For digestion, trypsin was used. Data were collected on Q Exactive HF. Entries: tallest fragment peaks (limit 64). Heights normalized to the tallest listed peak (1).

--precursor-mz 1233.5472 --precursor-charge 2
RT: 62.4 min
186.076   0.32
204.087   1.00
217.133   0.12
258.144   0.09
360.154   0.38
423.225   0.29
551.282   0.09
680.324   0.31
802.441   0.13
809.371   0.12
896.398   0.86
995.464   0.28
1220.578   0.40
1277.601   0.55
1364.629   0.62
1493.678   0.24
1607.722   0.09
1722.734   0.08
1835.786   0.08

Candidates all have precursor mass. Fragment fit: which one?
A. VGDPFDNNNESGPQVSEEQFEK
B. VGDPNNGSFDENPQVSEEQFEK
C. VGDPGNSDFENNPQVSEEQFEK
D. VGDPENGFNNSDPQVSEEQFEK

Option A. Totals of matched b and y ions: 12 for A, 7 for B, 7 for C and 7 for D.

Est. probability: 90%
Matched peaks:
423.225 → y3
551.282 → y4
680.324 → y5
809.371 → y6
896.398 → y7
995.464 → y8
1220.578 → y10
1277.601 → y11
1364.629 → y12
1493.678 → y13
1607.722 → y14
1835.786 → y16
258.144 → y2-H2O
360.154 → int. DPF